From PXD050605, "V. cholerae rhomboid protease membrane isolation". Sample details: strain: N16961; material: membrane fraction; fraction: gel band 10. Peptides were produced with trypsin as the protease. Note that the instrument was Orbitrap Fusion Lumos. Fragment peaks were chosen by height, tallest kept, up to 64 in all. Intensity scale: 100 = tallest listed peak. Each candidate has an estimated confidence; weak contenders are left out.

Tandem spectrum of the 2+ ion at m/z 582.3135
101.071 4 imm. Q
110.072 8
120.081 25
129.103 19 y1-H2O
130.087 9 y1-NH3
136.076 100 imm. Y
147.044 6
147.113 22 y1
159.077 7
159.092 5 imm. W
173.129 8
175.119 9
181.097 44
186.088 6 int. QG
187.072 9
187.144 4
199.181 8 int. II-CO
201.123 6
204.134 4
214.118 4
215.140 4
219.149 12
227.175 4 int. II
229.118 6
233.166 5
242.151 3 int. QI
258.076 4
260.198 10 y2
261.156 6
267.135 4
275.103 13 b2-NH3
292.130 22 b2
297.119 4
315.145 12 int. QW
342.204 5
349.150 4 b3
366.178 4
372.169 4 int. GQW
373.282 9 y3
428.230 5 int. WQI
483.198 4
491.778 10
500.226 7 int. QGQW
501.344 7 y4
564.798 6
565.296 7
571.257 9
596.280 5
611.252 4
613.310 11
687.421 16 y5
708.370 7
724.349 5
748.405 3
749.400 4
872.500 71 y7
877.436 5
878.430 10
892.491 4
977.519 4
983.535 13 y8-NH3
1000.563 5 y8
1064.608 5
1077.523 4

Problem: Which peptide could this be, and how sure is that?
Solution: YQGQWQIIK, probability 99%